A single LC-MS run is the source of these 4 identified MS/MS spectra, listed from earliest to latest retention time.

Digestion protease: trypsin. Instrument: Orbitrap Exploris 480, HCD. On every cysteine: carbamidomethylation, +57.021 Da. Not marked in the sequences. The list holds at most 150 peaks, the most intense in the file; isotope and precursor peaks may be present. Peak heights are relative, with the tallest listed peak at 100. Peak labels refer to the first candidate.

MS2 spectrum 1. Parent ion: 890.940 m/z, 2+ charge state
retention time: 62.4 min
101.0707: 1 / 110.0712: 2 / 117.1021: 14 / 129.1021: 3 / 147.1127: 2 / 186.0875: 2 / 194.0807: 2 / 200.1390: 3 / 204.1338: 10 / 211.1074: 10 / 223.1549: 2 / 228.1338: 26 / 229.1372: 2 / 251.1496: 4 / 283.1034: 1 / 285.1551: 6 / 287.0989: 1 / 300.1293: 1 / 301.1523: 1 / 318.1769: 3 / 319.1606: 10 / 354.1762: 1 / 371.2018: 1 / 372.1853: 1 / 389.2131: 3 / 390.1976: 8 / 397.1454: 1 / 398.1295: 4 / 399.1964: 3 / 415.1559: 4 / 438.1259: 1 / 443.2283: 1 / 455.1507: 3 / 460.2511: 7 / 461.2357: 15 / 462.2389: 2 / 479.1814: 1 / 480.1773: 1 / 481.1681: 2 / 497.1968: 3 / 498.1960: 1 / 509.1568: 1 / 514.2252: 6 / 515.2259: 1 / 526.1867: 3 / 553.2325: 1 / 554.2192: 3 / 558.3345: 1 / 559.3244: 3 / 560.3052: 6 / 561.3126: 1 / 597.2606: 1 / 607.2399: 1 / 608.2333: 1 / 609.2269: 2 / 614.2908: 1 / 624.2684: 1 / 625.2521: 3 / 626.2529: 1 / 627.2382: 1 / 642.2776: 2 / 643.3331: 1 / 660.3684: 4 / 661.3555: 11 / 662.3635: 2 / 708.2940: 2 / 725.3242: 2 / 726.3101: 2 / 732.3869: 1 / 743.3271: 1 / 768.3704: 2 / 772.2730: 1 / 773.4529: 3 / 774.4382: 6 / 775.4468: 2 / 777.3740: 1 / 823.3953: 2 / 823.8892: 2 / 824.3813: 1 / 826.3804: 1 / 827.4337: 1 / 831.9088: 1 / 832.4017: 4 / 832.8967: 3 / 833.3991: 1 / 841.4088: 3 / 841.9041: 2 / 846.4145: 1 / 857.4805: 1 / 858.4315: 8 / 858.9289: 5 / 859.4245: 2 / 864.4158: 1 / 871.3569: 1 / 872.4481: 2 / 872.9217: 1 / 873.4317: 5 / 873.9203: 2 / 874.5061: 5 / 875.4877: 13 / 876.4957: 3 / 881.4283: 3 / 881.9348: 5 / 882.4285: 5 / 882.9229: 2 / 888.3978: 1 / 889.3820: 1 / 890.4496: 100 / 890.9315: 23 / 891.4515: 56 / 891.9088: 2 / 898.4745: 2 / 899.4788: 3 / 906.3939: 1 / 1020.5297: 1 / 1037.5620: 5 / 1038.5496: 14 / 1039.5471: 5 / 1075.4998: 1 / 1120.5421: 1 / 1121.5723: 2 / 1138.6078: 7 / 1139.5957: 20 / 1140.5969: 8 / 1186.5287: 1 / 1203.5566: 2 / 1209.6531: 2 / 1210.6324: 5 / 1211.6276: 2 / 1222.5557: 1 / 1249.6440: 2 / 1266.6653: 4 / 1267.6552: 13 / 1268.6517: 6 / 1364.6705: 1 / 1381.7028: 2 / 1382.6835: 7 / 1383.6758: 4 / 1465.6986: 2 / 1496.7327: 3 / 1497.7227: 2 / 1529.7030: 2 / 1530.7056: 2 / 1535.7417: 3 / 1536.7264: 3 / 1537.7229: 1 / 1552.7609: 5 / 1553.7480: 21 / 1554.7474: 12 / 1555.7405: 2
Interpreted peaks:
* 147.1127 = y1 +K
* 204.1338 = y2 +G
* 319.1606 = y3 +N(+0.98)
* 390.1976 = y4 +A
* 461.2357 = y5 +A
* 560.3052 = y6 +V
* 661.3555 = y7 +T
* 774.4382 = y8 +L
* 875.4877 = y9 +T
* 1038.5496 = y10 +Y
* 1139.5957 = y11 +T
* 1210.6324 = y12 +A
* 1267.6552 = y13 +G
* 1382.6835 = y14 +D
* 1496.7327 = y15 +N
* 1553.7480 = y16 +G
* 777.3740 = y16 2+
* 841.4088 = y17 2+ +Q
* 228.1338 = b2 +VQ
* 285.1551 = b3 +G
* 399.1964 = b4 +N
* 514.2252 = b5 +D
* 642.2776 = b7 +GA
* 743.3271 = b8 +T
* 906.3939 = b9 +Y
* 1120.5421 = b11 +TL
* 129.1021 = y1-H2O
* 301.1523 = y3-H2O
* 372.1853 = y4-H2O
* 643.3331 = y7-H2O
* 857.4805 = y9-H2O
* 1020.5297 = y10-H2O
* 1121.5723 = y11-H2O
* 1249.6440 = y13-H2O
* 1364.6705 = y14-H2O
* 1535.7417 = y16-H2O
* 1536.7264 = y16-NH3
* 768.3704 = y16-H2O 2+
* 832.4017 = y17-H2O 2+
* 211.1074 = b2-NH3
* 497.1968 = b5-NH3
* 553.2325 = b6-H2O
* 554.2192 = b6-NH3
* 624.2684 = b7-H2O
* 625.2521 = b7-NH3
* 725.3242 = b8-H2O
* 726.3101 = b8-NH3
* 888.3978 = b9-H2O
* 1203.5566 = b12-H2O
* 200.1390 = a2
* 371.2018 = a4
* 614.2908 = a7
* 881.9348 = precursor-H2O 2+
* 186.0875 = QG internal
* 287.0989 = GND internal
* 300.1293 = QGN internal
* 415.1559 = QGND internal
* 101.0707 = immonium Q
* 229.1372 = b2 iso1
* 462.2389 = y5 iso1
* 498.1960 = b5-NH3 iso1
* 515.2259 = b5 iso1
* 561.3126 = y6 iso1
* 626.2529 = b7-NH3 iso1
* 662.3635 = y7 iso1
* 775.4468 = y8 iso1
* 832.8967 = y17-H2O 2+ iso1
* 833.3991 = y17-H2O 2+ iso2
* 841.9041 = y17 2+ iso1
* 876.4957 = y9 iso1
* 882.4285 = precursor-H2O 2+ iso1
* 882.9229 = precursor-H2O 2+ iso2
* 1039.5471 = y10 iso1
* 1140.5969 = y11 iso1
* 1211.6276 = y12 iso1
* 1268.6517 = y13 iso1
* 1383.6758 = y14 iso1
* 1537.7229 = y16-NH3 iso1
* 1554.7474 = y16 iso1
* 1555.7405 = y16 iso2
Peptide: VQGNDGATYTLTVAAN(+0.98)GK
Confidence in the match: fairly confident
Alternatives: -
Calculated mass: 1779.8639 Da | Matched intensity: 50% | Backbone bonds with an ion: 17 of 17

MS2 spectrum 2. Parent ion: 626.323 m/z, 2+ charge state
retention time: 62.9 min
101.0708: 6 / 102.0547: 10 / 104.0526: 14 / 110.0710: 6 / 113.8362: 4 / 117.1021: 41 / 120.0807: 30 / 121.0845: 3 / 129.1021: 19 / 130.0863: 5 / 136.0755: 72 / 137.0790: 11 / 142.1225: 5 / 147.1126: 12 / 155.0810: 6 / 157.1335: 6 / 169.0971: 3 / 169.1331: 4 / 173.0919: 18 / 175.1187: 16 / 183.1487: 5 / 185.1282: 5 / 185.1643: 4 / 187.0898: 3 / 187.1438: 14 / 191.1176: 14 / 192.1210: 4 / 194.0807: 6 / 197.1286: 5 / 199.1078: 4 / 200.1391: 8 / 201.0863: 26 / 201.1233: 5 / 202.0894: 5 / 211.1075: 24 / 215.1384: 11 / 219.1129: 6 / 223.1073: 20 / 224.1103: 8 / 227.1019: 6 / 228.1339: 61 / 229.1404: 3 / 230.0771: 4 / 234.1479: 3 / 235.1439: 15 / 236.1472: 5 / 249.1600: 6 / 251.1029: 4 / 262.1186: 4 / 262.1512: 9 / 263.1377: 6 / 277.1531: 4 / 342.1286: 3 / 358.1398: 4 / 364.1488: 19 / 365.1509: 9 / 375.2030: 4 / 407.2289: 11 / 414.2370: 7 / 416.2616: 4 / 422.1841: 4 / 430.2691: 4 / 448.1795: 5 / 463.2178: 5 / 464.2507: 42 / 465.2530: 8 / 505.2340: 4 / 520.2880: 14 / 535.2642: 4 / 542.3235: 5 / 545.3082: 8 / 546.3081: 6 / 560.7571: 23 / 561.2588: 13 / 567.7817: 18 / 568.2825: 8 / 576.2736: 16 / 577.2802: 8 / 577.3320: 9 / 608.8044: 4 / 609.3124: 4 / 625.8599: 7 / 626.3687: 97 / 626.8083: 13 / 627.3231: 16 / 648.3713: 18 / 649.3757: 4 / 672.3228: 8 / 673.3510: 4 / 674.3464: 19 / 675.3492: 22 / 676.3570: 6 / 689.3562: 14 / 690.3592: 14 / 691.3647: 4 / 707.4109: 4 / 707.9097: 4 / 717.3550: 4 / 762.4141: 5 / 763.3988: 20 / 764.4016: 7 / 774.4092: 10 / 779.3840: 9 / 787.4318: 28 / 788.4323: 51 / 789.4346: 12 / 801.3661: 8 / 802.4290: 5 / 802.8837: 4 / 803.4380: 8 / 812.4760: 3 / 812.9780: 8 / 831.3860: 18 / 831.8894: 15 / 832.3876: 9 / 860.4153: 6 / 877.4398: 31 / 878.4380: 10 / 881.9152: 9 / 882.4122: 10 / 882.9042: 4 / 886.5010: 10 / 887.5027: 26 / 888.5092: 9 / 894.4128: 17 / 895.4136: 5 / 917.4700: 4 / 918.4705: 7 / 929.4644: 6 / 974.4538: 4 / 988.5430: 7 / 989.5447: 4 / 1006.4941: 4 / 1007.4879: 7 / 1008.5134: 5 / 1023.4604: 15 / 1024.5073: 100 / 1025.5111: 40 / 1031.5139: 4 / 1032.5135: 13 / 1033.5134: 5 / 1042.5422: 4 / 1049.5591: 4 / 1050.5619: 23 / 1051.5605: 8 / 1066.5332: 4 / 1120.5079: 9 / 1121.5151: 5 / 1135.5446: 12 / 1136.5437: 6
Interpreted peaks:
* 147.1126 = y1 +K
* 407.2289 = y3 +PY
* 464.2507 = y4 +G
* 577.3320 = y5 +I
* 648.3713 = y6 +A
* 763.3988 = y7 +N(+0.98)
* 877.4398 = y8 +N
* 1024.5073 = y9 +F
* 228.1339 = b2 +VQ
* 375.2030 = b3 +F
* 129.1021 = y1-H2O
* 130.0863 = y1-NH3
* 860.4153 = y8-NH3
* 1007.4879 = y9-NH3
* 1135.5446 = y10-NH3
* 211.1075 = b2-NH3
* 200.1391 = a2
* 448.1795 = FNN(+0.98)A internal
* 101.0708 = immonium Q
* 120.0807 = immonium F
* 136.0755 = immonium Y
* 121.0845 = immonium F iso1
* 137.0790 = immonium Y iso1
* 465.2530 = y4 iso1
* 649.3757 = y6 iso1
* 764.4016 = y7 iso1
* 878.4380 = y8 iso1
* 1025.5111 = y9 iso1
* 1136.5437 = y10-NH3 iso1
Peptide: VQFNN(+0.98)AIGPYK
Confidence in the match: fairly confident
Alternatives: VQFN(+0.98)NAIGPYK - doubtful
Calculated mass: 1250.6295 Da | Matched intensity: 33% | Backbone bonds with an ion: 8 of 10

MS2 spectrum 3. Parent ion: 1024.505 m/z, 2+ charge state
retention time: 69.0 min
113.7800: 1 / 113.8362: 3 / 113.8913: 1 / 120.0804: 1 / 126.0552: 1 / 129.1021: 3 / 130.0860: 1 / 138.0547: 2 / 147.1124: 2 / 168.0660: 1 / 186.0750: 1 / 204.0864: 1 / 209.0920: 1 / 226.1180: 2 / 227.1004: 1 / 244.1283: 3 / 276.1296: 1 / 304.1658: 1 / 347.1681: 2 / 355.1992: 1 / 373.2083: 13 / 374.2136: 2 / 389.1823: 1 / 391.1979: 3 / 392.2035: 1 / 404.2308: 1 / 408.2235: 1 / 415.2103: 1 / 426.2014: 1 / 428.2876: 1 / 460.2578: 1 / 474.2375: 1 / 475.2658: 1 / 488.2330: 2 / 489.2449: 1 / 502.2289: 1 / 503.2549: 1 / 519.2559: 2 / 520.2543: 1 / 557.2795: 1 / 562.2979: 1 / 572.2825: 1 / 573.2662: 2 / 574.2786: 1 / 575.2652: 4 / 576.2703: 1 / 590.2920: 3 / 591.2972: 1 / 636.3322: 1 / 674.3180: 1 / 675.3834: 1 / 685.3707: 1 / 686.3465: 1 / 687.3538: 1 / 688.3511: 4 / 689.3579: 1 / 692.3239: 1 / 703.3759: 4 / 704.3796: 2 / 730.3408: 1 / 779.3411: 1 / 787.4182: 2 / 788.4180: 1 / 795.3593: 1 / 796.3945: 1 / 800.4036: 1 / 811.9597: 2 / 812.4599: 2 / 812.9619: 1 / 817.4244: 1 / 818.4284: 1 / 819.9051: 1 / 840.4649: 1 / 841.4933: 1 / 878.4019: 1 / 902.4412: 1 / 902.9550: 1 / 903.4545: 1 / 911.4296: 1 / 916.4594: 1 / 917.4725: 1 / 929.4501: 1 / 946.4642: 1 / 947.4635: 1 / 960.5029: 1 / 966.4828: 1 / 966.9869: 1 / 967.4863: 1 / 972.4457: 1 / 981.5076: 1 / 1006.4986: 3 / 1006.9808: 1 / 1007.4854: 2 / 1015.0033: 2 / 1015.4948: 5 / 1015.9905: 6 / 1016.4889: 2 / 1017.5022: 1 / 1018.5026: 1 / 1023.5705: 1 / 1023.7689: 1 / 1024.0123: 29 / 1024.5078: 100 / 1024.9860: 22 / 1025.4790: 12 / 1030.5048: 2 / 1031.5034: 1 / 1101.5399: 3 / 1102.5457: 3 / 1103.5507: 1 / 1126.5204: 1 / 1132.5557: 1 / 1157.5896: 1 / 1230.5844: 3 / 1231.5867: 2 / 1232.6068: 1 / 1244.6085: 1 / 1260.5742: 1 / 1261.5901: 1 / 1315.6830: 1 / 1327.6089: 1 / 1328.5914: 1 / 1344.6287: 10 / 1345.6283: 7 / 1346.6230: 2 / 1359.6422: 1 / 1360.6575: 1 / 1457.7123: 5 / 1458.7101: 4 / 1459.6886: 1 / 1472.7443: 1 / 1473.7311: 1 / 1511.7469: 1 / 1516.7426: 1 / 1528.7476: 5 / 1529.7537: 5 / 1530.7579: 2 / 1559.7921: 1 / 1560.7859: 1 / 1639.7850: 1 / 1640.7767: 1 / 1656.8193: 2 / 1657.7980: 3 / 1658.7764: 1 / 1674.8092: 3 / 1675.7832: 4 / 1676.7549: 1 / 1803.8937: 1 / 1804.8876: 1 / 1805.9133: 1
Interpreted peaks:
* 147.1124 = y1 +K
* 373.2083 = y3 +PE
* 488.2330 = y4 +D
* 575.2652 = y5 +S
* 688.3511 = y6 +L
* 787.4182 = y7 +V
* 916.4594 = y8 +E
* 1030.5048 = y9 +N
* 1101.5399 = y10 +A
* 1230.5844 = y11 +E
* 1344.6287 = y12 +N
* 1457.7123 = y13 +I
* 1528.7476 = y14 +A
* 1656.8193 = y15 +Q
* 1803.8937 = y16 +F
* 902.4412 = y16 2+
* 966.4828 = y17 2+ +K
* 244.1283 = b2 +DK
* 391.1979 = b3 +F
* 519.2559 = b4 +Q
* 590.2920 = b5 +A
* 703.3759 = b6 +I
* 817.4244 = b7 +N
* 946.4642 = b8 +E
* 1260.5742 = b11 +ANE
* 1359.6422 = b12 +V
* 1472.7443 = b13 +L
* 1674.8092 = b15 +SD
* 129.1021 = y1-H2O
* 130.0860 = y1-NH3
* 355.1992 = y3-H2O
* 1327.6089 = y12-NH3
* 1639.7850 = y15-NH3
* 819.9051 = y15-H2O 2+
* 226.1180 = b2-H2O
* 227.1004 = b2-NH3
* 502.2289 = b4-NH3
* 572.2825 = b5-H2O
* 573.2662 = b5-NH3
* 685.3707 = b6-H2O
* 686.3465 = b6-NH3
* 800.4036 = b7-NH3
* 562.2979 = a5
* 675.3834 = a6
* 1015.0033 = precursor-H2O 2+
* 1015.4948 = precursor-NH3 2+
* 404.2308 = KFQ internal
* 460.2578 = FQAI internal
* 475.2658 = KFQA internal
* 120.0804 = immonium F
* 374.2136 = y3 iso1
* 392.2035 = b3 iso1
* 520.2543 = b4 iso1
* 576.2703 = y5 iso1
* 591.2972 = b5 iso1
* 687.3538 = b6-NH3 iso1
* 689.3579 = y6 iso1
* 704.3796 = b6 iso1
* 788.4180 = y7 iso1
* 818.4284 = b7 iso1
* 947.4635 = b8 iso1
* 966.9869 = y17 2+ iso1
* 967.4863 = y17 2+ iso2
* 1015.9905 = precursor-NH3 2+ iso1
* 1016.4889 = precursor-NH3 2+ iso2
* 1031.5034 = y9 iso1
* 1102.5457 = y10 iso1
* 1103.5507 = y10 iso2
* 1231.5867 = y11 iso1
* 1345.6283 = y12 iso1
* 1346.6230 = y12 iso2
* 1458.7101 = y13 iso1
* 1529.7537 = y14 iso1
* 1530.7579 = y14 iso2
* 1640.7767 = y15-NH3 iso1
* 1804.8876 = y16 iso1
Peptide: DKFQAINEANEVLSDPEK picked at isotope +1
Confidence in the match: confident
Alternatives: -
Calculated mass: 2045.9906 Da | Matched intensity: 41% | Backbone bonds with an ion: 16 of 17

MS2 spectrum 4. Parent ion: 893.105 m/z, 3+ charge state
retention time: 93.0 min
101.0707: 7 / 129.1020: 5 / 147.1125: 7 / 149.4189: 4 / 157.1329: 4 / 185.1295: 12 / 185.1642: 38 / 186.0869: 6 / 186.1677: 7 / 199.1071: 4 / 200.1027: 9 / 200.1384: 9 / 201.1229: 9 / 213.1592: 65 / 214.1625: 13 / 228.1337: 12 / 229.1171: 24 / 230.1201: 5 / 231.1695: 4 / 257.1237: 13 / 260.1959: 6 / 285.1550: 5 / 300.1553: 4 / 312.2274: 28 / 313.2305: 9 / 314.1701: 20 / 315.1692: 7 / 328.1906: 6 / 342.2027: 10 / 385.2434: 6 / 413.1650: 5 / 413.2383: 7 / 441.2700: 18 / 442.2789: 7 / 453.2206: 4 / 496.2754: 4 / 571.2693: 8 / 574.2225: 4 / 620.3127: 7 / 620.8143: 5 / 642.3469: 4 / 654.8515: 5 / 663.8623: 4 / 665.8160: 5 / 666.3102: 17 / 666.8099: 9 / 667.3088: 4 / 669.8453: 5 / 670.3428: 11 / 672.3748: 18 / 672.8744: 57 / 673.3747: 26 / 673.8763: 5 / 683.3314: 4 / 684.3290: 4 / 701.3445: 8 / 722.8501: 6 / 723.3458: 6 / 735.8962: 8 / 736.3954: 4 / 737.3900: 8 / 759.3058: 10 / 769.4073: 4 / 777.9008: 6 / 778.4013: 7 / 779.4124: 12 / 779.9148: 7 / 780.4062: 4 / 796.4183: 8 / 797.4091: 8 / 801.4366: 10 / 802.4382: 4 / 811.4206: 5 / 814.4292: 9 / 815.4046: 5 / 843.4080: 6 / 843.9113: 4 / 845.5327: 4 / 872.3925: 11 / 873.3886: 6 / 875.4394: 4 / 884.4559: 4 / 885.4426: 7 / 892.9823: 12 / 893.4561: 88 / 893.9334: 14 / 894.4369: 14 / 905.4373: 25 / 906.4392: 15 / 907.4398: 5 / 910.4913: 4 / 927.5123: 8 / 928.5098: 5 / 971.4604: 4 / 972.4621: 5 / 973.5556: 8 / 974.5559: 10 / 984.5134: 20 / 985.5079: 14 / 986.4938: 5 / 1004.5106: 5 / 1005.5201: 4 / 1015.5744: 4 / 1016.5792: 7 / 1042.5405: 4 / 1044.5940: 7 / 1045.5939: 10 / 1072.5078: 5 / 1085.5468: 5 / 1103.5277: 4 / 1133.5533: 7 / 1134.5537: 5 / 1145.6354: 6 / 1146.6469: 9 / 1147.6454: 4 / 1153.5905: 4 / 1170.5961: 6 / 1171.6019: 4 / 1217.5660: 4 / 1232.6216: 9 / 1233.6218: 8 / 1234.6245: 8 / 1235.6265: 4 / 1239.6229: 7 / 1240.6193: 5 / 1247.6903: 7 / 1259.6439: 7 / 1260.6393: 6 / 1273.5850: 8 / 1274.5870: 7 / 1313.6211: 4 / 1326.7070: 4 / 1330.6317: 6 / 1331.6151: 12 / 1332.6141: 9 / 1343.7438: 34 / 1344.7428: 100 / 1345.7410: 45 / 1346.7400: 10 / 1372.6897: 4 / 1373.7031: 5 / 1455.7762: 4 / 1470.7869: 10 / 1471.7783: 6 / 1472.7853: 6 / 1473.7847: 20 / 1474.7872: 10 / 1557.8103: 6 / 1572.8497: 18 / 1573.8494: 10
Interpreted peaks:
* 147.1125 = y1 +K
* 905.4373 = y9
* 453.2206 = y9 2+
* 1004.5106 = y10 +V
* 1133.5533 = y11 +E
* 1232.6216 = y12 +V
* 496.2754 = b5
* 811.4206 = b8 +TVD
* 1103.5277 = b10 +YE
* 1217.5660 = b11 +N
* 1331.6151 = b12 +N
* 129.1020 = y1-H2O
* 986.4938 = y10-H2O
* 778.4013 = y15-H2O 2+
* 843.4080 = y16-NH3 2+
* 843.9113 = y16-NH3 2+ iso1
* 906.4392 = y9 iso1
* 907.4398 = y9 iso2
* 1005.5201 = y10 iso1
* 1134.5537 = y11 iso1
* 1233.6218 = y12 iso1
* 1234.6245 = y12 iso2
* 1235.6265 = y12 iso3
* 1332.6141 = b12 iso1
Peptide: IPEGVTVDYENNIVEVPATGVSDMK picked at isotope +1
Confidence in the match: fairly confident
Alternatives: -
Calculated mass: 2675.3000 Da | Matched intensity: 11% | Backbone bonds with an ion: 10 of 24